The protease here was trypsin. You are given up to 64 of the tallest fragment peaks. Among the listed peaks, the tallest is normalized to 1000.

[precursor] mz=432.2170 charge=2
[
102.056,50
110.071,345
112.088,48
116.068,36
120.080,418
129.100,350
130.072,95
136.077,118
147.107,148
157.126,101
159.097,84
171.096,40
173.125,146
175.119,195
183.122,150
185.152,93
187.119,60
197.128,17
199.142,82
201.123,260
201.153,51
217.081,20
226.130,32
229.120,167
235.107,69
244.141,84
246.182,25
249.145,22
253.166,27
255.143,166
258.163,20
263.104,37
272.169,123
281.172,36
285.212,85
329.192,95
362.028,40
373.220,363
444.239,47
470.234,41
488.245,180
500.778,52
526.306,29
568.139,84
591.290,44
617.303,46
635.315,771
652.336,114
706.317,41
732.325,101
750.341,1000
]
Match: IDFDTPR
Conf.: firm, 99%
Close rivals: n/a
PTMs: none
Mass error: +1.1 ppm
Intensity explained: 58%
Cleavages seen: 6 of 6
Precursor neutral mass: 862.419 Da
Stretches of unproven order: none
Explained peaks:
[
102.056,50 [none]
110.071,345 [none]
112.088,48 [R-NH3 immonium]
116.068,36 [none]
120.080,418 [F immonium]
129.100,350 [none]
130.072,95 [none]
136.077,118 [none]
147.107,148 [none]
157.126,101 [none]
159.097,84 [none]
171.096,40 [none]
173.125,146 [none]
175.119,195 [y1]
183.122,150 [none]
185.152,93 [none]
187.119,60 [none]
197.128,17 [none]
199.142,82 [none]
201.123,260 [a2]
201.153,51 [none]
217.081,20 [internal-DT]
226.130,32 [none]
229.120,167 [b2]
235.107,69 [internal-DF-CO]
244.141,84 [none]
246.182,25 [none]
249.145,22 [none]
253.166,27 [none]
255.143,166 [y2-NH3]
258.163,20 [none]
263.104,37 [internal-DF]
272.169,123 [y2]
281.172,36 [none]
285.212,85 [none]
329.192,95 [none]
362.028,40 [none]
373.220,363 [y3]
444.239,47 [none]
470.234,41 [y4-H2O]
488.245,180 [y4]
500.778,52 [none]
526.306,29 [none]
568.139,84 [none]
591.290,44 [none]
617.303,46 [y5-H2O]
635.315,771 [y5]
652.336,114 [none]
706.317,41 [none]
732.325,101 [y6-H2O]
750.341,1000 [y6]
]